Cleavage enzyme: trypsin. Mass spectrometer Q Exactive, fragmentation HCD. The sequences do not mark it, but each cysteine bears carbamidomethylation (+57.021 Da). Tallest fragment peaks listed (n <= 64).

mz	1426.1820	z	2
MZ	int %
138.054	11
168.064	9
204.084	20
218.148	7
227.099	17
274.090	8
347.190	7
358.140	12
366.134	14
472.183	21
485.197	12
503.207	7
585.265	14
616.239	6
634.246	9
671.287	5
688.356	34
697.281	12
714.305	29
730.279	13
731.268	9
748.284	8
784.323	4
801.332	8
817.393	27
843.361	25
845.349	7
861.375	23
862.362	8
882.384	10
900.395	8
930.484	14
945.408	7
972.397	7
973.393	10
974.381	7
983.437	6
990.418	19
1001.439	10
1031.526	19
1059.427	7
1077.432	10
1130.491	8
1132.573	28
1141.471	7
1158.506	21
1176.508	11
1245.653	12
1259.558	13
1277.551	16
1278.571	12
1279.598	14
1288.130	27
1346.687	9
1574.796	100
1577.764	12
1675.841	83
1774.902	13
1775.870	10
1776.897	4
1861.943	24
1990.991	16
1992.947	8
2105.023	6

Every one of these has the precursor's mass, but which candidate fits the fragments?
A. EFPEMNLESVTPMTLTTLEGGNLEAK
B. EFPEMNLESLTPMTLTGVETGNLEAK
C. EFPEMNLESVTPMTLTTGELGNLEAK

Option A, EFPEMNLESVTPMTLTTLEGGNLEAK. Matched b and y ions: 21 for A, 11 for B and 19 for C.

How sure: 0.99
Peak labels: y2 at 218.148, int(PE) at 227.099, y3 at 347.190, int(PEM) at 358.140, int(PEMN) at 472.183, b4-H2O at 485.197, b4 at 503.207, int(PEMNL) at 585.265, b5-H2O at 616.239, b5 at 634.246, y7 at 688.356, int(PEMNLE) at 714.305, b6-H2O at 730.279, b6-NH3 at 731.268, b6 at 748.284, y8 at 817.393, b7-H2O at 843.361, b7 at 861.375, y9 at 930.484, b8-H2O at 972.397, b8-NH3 at 973.393, b8 at 990.418, y10 at 1031.526, b9-H2O at 1059.427, b9 at 1077.432, y11 at 1132.573, b10-H2O at 1158.506, b10 at 1176.508, y12 at 1245.653, b11-H2O at 1259.558, b11 at 1277.551, y24-NH3(2+) at 1279.598, y24(2+) at 1288.130, y13 at 1346.687, y15 at 1574.796, y16 at 1675.841, y17 at 1774.902, y18 at 1861.943, y19 at 1990.991